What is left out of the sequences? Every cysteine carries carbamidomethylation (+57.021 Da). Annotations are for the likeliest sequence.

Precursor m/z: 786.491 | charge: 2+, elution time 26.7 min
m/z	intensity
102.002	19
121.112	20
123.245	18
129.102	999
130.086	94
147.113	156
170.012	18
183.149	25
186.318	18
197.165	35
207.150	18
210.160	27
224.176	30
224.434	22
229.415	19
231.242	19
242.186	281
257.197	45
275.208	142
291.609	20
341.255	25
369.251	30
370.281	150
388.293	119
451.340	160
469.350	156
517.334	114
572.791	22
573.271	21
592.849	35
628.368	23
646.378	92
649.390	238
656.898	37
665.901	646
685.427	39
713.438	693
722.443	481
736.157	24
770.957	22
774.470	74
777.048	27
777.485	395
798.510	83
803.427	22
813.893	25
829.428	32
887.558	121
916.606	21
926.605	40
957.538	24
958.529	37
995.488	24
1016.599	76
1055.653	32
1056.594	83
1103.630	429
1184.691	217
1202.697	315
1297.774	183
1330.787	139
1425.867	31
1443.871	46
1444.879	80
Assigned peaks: 129.102 y1-H2O; 713.438 b12²⁺; 665.901 y11²⁺; 722.443 y12²⁺; 1103.630 y9; 777.485 p-H2O²⁺; 1202.697 y10; 242.186 b2; 649.390 b11²⁺; 1184.691 b10; 1297.774 b11; 451.340 b4-H2O; 469.350 b4; 147.113 y1; 370.281 b3; 275.208 y2; 1330.787 y11; 887.558 y7; 388.293 y3; 517.334 y4; 130.086 y1-NH3; 646.378 y5; 798.510 b7; 1444.879 y12 M+1; 1016.599 y8; 774.470 y6; 1443.871 y12; 257.197 y2-H2O; 926.605 b8; 685.427 b6; 656.898 y11-H2O²⁺; 592.849 b10²⁺; 1055.653 b9; 1425.867 b12; 224.176 b2-H2O; 341.255 int LKV; 628.368 y5-H2O
Leading candidate: KLKVSELKEELKK (0.99)
Theoretical neutral mass: 1570.9658 Da; Intensity explained: 91%; Protein match: Heterogeneous nuclear ribonucleoprotein U (HNRNPU, Q00839); Residues whose order the peaks leave open: none

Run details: Source organism: Homo sapiens. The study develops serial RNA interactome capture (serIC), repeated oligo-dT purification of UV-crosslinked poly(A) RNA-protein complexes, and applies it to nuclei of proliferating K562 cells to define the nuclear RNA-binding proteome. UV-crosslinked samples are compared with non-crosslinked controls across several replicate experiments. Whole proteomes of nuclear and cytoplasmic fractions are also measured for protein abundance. The sample: strain: K562; material: nuclear fraction; extract: total protein; method: nanoLC-MS/MS Q Exactive Plus, data-dependent; fraction: unfractionated. Proteolytic enzyme: trypsin. Peptide fragmentation: HCD.